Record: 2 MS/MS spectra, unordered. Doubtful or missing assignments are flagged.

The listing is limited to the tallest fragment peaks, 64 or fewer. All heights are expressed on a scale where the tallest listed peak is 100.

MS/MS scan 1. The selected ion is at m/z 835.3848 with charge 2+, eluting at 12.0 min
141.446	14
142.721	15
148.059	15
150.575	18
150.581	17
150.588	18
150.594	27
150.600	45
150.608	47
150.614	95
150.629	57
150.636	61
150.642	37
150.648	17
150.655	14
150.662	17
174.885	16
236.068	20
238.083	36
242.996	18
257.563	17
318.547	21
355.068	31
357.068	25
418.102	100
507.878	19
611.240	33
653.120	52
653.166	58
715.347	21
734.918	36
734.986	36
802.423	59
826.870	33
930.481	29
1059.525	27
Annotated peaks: b5 = 611.240; y6 = 802.423; precursor-NH3^2 = 826.870; y8 = 1059.525
Possible identities:
#1 QESHEQEVNREER [about even]

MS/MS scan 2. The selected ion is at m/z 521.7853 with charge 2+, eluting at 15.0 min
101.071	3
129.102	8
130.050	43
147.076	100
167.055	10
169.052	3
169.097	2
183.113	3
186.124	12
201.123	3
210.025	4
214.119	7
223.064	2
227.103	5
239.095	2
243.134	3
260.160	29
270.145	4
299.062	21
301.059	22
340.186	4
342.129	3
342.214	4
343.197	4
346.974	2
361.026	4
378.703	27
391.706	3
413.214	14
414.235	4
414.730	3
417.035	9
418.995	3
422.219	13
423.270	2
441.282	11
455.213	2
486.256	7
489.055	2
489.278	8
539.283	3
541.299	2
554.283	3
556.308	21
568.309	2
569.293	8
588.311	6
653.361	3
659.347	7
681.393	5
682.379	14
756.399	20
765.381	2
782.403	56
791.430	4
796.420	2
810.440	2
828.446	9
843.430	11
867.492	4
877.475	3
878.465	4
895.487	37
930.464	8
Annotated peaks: nothing assigned
Possible identities: not identified

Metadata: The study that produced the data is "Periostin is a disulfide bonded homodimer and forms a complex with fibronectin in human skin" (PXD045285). The biological material was derived from Homo sapiens. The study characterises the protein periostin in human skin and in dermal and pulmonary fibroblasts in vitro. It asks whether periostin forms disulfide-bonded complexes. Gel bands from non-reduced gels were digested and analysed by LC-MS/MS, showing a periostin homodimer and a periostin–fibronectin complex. Proteins were proteolysed with trypsin. Instrument and fragmentation method: Orbitrap Eclipse, HCD.